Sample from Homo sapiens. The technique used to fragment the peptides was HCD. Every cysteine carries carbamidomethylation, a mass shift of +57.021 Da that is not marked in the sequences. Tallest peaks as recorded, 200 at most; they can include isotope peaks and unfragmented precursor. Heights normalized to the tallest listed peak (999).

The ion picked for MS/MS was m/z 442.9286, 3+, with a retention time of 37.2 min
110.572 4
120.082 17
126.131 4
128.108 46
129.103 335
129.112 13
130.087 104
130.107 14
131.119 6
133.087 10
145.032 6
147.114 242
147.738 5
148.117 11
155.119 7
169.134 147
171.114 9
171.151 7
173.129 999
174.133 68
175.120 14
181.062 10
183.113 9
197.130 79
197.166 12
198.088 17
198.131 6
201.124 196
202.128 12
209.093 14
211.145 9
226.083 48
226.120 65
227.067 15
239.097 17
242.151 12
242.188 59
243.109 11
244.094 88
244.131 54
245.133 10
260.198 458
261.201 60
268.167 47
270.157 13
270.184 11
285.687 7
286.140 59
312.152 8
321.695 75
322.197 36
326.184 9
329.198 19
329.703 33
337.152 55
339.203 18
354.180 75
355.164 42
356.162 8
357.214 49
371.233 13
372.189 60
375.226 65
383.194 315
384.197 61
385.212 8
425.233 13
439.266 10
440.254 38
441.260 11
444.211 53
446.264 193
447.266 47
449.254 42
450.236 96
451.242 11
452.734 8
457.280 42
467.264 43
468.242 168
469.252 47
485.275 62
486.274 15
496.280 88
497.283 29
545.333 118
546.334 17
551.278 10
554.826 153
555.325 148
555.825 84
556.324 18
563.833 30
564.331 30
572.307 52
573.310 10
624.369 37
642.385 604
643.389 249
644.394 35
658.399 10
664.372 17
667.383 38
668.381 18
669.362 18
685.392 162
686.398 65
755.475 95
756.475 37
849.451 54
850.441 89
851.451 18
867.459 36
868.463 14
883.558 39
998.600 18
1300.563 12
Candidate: SLQDKLPVADIK - very high
Theoretical neutral mass: 1325.7555 Da; Mass error: +6.4 ppm; Explained intensity: 80%
Identified fragments: a2 (173.129); y6 (642.385); y2 (260.198); y1-H2O (129.103); PVAD internal (383.194); y6+i (643.389); y1 (147.114); b2 (201.124); y4 (446.264); b6 (685.392); y10-H2O^2 (554.826); y10-H2O^2+i (555.325); PV-CO internal (169.134); y5 (545.333); y1-NH3 (130.087); y7 (755.475); QD internal (244.094); PVADI internal (496.280); y10-H2O^2+2i (555.825); PV internal (197.130); y6^2 (321.695); a2+i (174.133); y3 (375.226); b6+i (686.398); LQDK internal (485.275); PVAD internal+i (384.197); y2+i (261.201); QDK internal (372.189); VAD internal (286.140); y2-H2O (242.188); DK internal (244.131); b5 (572.307); y3-H2O (357.214); PVA internal (268.167); y4+i (447.266); y8 (883.558); b6-H2O (667.383); y7+i (756.475); y6^2+i (322.197); y6+2i (644.394); y10^2 (563.833); y10^2+i (564.331); PVADI internal+i (497.283); b6-H2O+i (668.381); y10-H2O^2+3i (556.324); y9 (998.600); y5+i (546.334); LQDK internal+i (486.274); y1-H2O+i (130.107); LQ internal (242.151); b2+i (202.128); y1+i (148.117); DK internal+i (245.133); b5+i (573.310); LP internal (211.145); b2-H2O (183.113); VA internal (171.114); PV internal+i (198.131)